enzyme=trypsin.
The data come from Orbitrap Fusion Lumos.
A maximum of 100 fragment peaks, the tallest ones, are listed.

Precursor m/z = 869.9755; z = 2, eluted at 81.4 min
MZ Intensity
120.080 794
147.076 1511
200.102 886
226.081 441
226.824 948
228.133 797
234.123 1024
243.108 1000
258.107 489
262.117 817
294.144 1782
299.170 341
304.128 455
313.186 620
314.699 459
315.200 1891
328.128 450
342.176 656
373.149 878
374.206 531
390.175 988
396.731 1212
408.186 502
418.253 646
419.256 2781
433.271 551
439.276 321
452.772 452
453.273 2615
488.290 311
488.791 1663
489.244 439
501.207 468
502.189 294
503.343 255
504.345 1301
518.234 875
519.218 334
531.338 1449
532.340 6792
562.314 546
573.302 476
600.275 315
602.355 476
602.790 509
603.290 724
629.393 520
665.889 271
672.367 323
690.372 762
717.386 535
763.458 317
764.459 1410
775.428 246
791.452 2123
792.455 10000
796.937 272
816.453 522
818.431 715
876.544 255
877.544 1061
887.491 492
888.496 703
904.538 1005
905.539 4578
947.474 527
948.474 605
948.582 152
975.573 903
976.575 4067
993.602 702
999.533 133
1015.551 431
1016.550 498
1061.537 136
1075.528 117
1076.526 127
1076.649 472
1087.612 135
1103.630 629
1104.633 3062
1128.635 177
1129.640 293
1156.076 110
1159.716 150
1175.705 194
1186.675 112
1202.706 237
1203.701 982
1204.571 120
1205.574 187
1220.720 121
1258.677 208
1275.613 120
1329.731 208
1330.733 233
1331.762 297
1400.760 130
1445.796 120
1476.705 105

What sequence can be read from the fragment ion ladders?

Given a precursor m/z of 869.9755 and a charge of 2+, the neutral mass equals 1737.936 Da.

The y-ion series, read from the C-terminus, with a start of 19.018 (water plus a proton):
y1 147.076: +128.058 = Q
y2 294.144: +147.068 = F
y3 408.186: +114.042 = N
Remainder from the last y ion to MH+: 1330.76 = a gap of unknown composition

b series, read from the N-terminus, beginning at a proton (1.007):
b1 419.256: +418.249 = N with the terminal +304.21
b2 532.340: +113.084 = L/I
b3 629.393: +97.053 = P
b4 792.455: +163.062 = Y
b5 905.539: +113.084 = L/I
b6 976.575: +71.036 = A
b7 1104.633: +128.058 = Q
b8 1203.701: +99.068 = V
b9 1331.762: +128.061 = Q
b10 1445.796: +114.034 = N
Difference between MH+ less water and the last b ion: 275.14 = a gap, perhaps F + Q

So the match is (tmtpro)-NLPYIAQVQNFQ, and its mass works out to 1737.937 Da. The steps do not tell L from I, so the letters chosen there are not shown by the ladders.

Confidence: 0.99
Identified fragments: y1 = 147.076 | y2 = 294.144 | y3 = 408.186 | b1 = 419.256 | b2 = 532.340 | b3 = 629.393 | b4 = 792.455 | b5 = 905.539 | b6 = 976.575 | b7 = 1104.633 | b8 = 1203.701 | b9 = 1331.762 | b10 = 1445.796 | y3-H2O = 390.175 | y4-H2O = 518.234 | y4-NH3 = 519.218 | b4-NH3 = 775.428 | b7-NH3 = 1087.612 | b8-NH3 = 1186.675 | a2 = 504.345 | a4 = 764.459 | a5 = 877.544 | a6 = 948.582 | a8 = 1175.705 | int. AQ = 200.102 | int. QV = 228.133 | int. NF-CO = 234.123 | int. QN = 243.108 | int. NF = 262.117 | int. AQV = 299.170 | int. IAQ = 313.186 | int. VQN = 342.176 | int. LPY = 374.206 | int. VQNF = 489.244 | int. PYIAQ = 573.302 | int. PYIAQV = 672.367 | imm(F) = 120.080